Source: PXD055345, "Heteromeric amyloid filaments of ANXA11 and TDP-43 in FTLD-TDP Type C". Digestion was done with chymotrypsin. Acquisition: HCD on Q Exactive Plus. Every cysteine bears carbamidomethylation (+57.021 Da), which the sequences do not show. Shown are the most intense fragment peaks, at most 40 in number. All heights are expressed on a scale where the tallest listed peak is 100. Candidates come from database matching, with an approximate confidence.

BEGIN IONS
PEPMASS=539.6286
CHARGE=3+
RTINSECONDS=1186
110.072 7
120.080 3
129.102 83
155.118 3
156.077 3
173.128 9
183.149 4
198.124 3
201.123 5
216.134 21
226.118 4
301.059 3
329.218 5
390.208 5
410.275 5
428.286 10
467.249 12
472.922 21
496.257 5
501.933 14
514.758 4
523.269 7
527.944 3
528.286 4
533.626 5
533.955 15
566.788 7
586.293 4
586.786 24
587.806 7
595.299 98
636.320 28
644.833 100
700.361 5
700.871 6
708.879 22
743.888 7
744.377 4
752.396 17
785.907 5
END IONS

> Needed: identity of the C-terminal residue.
Asparagine, symbol N.

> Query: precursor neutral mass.
1615.864 Da; that is (m/z − 1.00728) times 3.

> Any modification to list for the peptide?
No reportable modification.

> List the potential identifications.
LSKVGSPSSRIDRTN
Conf.: 99%

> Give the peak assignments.
173.128: a2, 198.124: internal-SK-18, 201.123: b2, 216.134: internal-SK, 329.218: b3, 390.208: y3, 410.275: b4-18, 428.286: b4, 472.922: y13^3, 501.933: y14^3, 514.758: y9-17^2, 523.269: y9^2, 533.626: prec-18^3, 533.955: prec-17^3, 566.788: y10^2, 586.293: y11-18^2, 586.786: y11-17^2, 595.299: y11^2, 636.320: y12-17^2, 644.833: y12^2, 700.361: y13-17^2, 708.879: y13^2, 743.888: y14-17^2, 752.396: y14^2